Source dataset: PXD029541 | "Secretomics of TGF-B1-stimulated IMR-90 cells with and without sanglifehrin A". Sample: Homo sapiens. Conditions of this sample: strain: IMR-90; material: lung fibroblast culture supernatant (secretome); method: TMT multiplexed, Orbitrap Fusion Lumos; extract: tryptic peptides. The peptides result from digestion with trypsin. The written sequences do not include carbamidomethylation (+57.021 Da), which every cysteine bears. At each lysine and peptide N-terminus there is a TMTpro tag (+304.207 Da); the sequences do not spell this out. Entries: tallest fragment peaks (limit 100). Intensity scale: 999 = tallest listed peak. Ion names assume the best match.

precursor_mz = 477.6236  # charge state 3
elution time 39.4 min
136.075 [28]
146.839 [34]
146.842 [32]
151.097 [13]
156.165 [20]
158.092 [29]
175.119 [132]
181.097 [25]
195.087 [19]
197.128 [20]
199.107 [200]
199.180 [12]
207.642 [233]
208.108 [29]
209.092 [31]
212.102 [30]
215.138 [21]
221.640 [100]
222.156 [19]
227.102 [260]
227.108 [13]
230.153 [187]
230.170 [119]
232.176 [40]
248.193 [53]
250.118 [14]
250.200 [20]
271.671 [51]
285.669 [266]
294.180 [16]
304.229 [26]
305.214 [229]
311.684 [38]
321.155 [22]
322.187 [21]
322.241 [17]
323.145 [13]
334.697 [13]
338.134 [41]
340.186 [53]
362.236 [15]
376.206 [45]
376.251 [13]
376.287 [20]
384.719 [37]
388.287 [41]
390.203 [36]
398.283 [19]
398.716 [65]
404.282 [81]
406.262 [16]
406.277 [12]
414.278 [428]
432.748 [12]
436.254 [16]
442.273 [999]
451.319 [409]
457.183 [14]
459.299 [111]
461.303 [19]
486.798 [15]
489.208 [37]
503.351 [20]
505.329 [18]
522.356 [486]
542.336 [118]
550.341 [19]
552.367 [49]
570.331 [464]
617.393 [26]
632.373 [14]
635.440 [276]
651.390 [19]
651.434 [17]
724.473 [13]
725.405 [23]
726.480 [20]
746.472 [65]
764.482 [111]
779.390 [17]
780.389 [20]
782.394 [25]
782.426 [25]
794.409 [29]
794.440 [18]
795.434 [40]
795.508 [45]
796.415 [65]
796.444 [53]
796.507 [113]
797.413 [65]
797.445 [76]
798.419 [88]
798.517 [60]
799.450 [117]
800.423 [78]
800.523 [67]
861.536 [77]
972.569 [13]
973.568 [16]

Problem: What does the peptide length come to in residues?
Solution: The peptide is 7 residues long.

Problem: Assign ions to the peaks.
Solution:
ion	m/z
y1 +K	451.319
y2 +A	522.356
y3 +L	635.440
y4 +E	764.482
y5 +P	861.536
b1 +H	442.273
b1 2+	221.640
b2 +Q	570.331
b2 2+	285.669
b4 2+ +PE	398.716
y2-NH3	505.329
y4-H2O	746.472
y6-NH3	972.569
b4-NH3 2+	390.203
a1	414.278
a2	542.336
int PE-CO	199.107
int PE-H2O	209.092
int PE	227.102
int PEL	340.186
intact tag	305.214

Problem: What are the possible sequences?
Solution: HQPELAK, secure

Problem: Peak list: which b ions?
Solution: b1, b2 and b4.